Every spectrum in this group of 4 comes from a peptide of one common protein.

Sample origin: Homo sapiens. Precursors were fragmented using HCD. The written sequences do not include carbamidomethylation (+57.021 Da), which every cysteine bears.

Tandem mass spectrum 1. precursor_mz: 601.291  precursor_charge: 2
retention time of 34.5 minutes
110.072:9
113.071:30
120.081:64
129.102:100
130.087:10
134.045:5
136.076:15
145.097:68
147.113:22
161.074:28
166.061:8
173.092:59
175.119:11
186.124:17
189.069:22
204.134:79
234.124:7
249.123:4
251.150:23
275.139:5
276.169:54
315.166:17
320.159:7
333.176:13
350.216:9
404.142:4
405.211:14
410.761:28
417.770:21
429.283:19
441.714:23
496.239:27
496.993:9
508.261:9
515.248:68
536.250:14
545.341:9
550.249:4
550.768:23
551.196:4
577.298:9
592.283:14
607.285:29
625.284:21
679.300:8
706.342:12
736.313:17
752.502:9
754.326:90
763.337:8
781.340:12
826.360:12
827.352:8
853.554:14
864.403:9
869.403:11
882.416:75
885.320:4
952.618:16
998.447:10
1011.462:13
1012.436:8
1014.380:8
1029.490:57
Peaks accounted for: imm(F) 120.081; y1-H2O 129.102; y1-NH3 130.087; imm(Y) 136.076; a2 145.097; y1 147.113; b2 173.092; y2-H2O 186.124; y2 204.134; internal-FK 276.169; y3-H2O 315.166; b3 320.159; y3 333.176; internal-FKE 405.211; y7++ 441.714; y4 496.239; y8++ 515.248; internal-KEEY 550.249; y9++ 550.768; internal-EEYE 551.196; b5 577.298; precursor-H2O++ 592.283; y5 625.284; b6 706.342; y6-H2O 736.313; y6 754.326; y7-H2O 864.403; b7 869.403; y7 882.416; b8 998.447; y8 1029.490
Suggested sequence: TAFKEEYEGK, 99%

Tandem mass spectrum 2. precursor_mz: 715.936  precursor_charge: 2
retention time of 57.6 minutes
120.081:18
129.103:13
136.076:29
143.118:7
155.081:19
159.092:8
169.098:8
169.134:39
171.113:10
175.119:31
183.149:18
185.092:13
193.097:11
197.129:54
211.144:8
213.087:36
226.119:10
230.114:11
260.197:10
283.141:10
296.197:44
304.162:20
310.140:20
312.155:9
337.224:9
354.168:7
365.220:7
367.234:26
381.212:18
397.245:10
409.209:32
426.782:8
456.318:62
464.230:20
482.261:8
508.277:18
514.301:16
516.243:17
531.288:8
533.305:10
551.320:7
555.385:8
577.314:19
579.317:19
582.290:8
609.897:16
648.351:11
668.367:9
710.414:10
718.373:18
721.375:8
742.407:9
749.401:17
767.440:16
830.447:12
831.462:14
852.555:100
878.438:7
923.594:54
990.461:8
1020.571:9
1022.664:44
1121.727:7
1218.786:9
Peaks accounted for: y1-H2O 129.103; a2 185.092; b2 213.087; y2 260.197; internal-PVV 296.197; b3 310.140; internal-DPV 312.155; internal-PVVA 367.234; a4 381.212; internal-PSIV 397.245; b4 409.209; y8++ 426.782; y4 456.318; b5 508.277; a6 551.320; y5 555.385; b6 579.317; y12++ 609.897; y8 852.555; y9 923.594; y10 1022.664; y11 1121.727; y12 1218.786
Suggested sequence: PDPVVAPSIVPVLK, 99%

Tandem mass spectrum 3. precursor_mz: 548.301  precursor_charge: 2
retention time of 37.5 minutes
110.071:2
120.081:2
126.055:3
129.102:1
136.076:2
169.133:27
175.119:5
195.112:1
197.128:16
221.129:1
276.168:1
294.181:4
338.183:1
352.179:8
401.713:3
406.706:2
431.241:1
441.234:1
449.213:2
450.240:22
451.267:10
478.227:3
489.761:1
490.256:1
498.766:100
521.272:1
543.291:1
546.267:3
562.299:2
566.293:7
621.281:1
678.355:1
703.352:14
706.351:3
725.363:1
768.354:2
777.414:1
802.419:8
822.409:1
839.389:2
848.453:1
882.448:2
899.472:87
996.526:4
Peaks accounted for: imm(H) 110.071; imm(Y) 136.076; a2 169.133; y1 175.119; internal-PP 195.112; b2 197.128; b3-H2O 276.168; b3 294.181; y2 338.183; y5++ 352.179; y6++ 401.713; internal-PPVH 431.241; y7-H2O++ 441.234; internal-PVHD 449.213; y7++ 450.240; y3 451.267; y8-H2O++ 489.761; y8-NH3++ 490.256; y8++ 498.766; internal-PPVHD 546.267; internal-PVHDI 562.299; y4 566.293; y5 703.352; internal-PVHDIY 725.363; y6 802.419; y7-NH3 882.448; y7 899.472; y8 996.526
Suggested sequence: VPPVHDIYR, 99%

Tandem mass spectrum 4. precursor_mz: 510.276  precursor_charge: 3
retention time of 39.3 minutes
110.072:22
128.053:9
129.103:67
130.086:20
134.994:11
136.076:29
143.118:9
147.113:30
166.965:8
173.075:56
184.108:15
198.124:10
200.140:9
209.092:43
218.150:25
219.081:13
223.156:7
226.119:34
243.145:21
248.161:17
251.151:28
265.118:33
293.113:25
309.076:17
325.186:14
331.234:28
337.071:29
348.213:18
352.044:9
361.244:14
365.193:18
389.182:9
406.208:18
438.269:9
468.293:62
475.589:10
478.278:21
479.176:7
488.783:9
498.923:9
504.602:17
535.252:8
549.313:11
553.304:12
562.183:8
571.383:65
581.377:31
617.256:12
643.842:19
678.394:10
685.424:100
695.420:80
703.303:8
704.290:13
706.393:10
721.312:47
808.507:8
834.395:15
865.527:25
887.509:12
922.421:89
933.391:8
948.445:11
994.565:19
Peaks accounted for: imm(H) 110.072; y1-H2O 129.103; y1-NH3 130.086; imm(Y) 136.076; y1 147.113; y2-H2O 200.140; y2 218.150; internal-IH-CO 223.156; b2-NH3 226.119; b2 243.145; internal-IH 251.151; internal-YE-CO 265.118; internal-YE 293.113; y3 331.234; y6++ 348.213; internal-NIH 365.193; b3-NH3 389.182; b3 406.208; y4 468.293; internal-INIH 478.278; internal-YEEG 479.176; y9-H2O++ 488.783; precursor-NH3+++ 504.602; b4 535.252; y10-H2O++ 553.304; y5 581.377; y11++ 643.842; y6-NH3 678.394; y6 695.420; b6-H2O 703.303; b6-NH3 704.290; b6 721.312; y7 808.507; b7 834.395; y8 865.527; b8 948.445; y9 994.565
Suggested sequence: NKYEEGINIHLAK, 99%

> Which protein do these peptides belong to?
Cleavage stimulation factor subunit 3 (CSTF3, Q12996).

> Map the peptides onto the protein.
NKYEEGINIHLAK (191-203), TAFKEEYEGK (510-519), PDPVVAPSIVPVLK (559-572), VPPVHDIYR (701-709).

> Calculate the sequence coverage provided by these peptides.
In residues: 46 of 717, or 6%.